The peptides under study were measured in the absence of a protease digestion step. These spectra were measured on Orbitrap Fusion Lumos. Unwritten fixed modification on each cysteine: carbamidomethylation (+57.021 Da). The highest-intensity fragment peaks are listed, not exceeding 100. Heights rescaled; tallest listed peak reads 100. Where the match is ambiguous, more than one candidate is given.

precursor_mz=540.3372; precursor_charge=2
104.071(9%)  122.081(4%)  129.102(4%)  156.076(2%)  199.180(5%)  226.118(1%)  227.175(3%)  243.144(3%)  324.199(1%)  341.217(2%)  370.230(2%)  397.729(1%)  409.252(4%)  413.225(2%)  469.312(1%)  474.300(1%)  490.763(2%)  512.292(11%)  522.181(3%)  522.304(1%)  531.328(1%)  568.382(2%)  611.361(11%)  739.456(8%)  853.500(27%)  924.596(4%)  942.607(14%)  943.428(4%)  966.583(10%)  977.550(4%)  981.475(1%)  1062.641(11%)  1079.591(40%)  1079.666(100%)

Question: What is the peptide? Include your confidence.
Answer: ILNKVVTRH
Certainty: 99%

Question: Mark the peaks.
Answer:
- y1, 156.076
- a2, 199.180
- b2, 227.175
- b3, 341.217
- y6++, 370.230
- y3, 413.225
- b4, 469.312
- y4, 512.292
- p-H2O++, 531.328
- b5, 568.382
- y5, 611.361
- y6, 739.456
- y7, 853.500
- b8, 924.596
- y8, 966.583
- p, 1079.666

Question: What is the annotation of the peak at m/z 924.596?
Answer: m/z 924.596 corresponds to b8, i.e. the first 8 residues (ILNKVVTR), charge 1+.

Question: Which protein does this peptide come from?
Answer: Calpain small subunit 1 (CAPNS1, P04632), residues 123 to 131.

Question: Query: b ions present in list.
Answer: b2, b3, b4, b5 and b8.